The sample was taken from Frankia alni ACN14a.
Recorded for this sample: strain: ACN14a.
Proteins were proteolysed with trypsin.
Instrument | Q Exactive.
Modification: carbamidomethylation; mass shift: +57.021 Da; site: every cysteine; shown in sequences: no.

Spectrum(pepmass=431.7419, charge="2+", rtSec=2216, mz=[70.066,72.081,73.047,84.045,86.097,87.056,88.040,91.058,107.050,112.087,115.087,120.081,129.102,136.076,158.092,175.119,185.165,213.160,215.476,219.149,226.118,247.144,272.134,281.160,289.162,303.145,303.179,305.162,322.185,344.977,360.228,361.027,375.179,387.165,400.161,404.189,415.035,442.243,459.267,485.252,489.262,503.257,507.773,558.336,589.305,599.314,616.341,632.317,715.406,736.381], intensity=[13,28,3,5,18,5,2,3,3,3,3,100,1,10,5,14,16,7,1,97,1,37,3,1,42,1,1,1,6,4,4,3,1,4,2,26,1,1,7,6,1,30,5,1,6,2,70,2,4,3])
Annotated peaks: 175.119 -> y1+, 289.162 -> y3+, 404.189 -> y4+, 503.257 -> y5+, 616.341 -> y6+, 715.406 -> y7+, 247.144 -> b2+, 360.228 -> b3+, 158.092 -> y1-NH3+, 272.134 -> y3-NH3+, 387.165 -> y4-NH3+, 485.252 -> y5-H2O+, 599.314 -> y6-NH3+, 219.149 -> a2+, 185.165 -> VL-CO internal, 213.160 -> VL internal, 72.081 -> immonium V, 86.097 -> immonium L/I, 88.040 -> immonium D, 112.087 -> immonium R-NH3, 120.081 -> immonium F
Matches:
1. FVLVDGGR, almost certain, 99%
Elemental formula: C39H63N11O11
Matched intensity: 84%
Bond coverage: 6 of 7
Protein: NAD-dependent epimerase/dehydratase domain-containing protein (FRAAL6652, Q0RBB1)
Species: Frankia alni
Order taken from the database: none